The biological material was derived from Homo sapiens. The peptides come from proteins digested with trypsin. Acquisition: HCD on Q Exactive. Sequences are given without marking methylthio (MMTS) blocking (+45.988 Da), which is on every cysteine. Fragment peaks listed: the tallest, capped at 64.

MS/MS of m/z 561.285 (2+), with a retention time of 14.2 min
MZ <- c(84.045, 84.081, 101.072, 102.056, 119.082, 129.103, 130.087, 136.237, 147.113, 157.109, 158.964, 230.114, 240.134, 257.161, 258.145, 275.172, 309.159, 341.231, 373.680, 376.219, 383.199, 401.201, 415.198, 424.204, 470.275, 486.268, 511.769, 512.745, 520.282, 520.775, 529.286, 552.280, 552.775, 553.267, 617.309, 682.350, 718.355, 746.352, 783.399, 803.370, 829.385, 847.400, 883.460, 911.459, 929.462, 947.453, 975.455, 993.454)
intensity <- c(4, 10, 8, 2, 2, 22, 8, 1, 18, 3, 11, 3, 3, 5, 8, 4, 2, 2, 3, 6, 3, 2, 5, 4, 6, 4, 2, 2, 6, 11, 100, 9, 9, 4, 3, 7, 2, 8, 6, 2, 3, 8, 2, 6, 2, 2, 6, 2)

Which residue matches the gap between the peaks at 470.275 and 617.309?
The distance between the peaks is 147.034, which fits the residue mass of methionine (M) with oxidation, 147.035.

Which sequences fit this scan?
RIAEM[Oxidation]ETQK
Est. probability: 0.99
Next best: n/a

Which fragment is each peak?
529.286 (p-CH4SO 2+); 129.103 (y1-H2O); 147.113 (y1); 84.081 (imm K-NH3); 552.775 (p-NH3 2+); 552.280 (p-H2O 2+); 746.352 (b6); 258.145 (y2-NH3); 101.072 (imm Q); 847.400 (b7); 130.087 (y1-NH3); 682.350 (b6-CH4SO); 975.455 (b8); 376.219 (y3); 470.275 (b4); 783.399 (b7-CH4SO); 911.459 (b8-CH4SO); 257.161 (y2-H2O); 415.198 (b7-H2O 2+); 275.172 (y2); 84.045 (imm E-H2O); 424.204 (b7 2+); 617.309 (b5); 373.680 (b6 2+); 829.385 (b7-H2O); 102.056 (imm E); 718.355 (a6); 947.453 (y8-H2O); 309.159 (b5 2+); 341.231 (b3)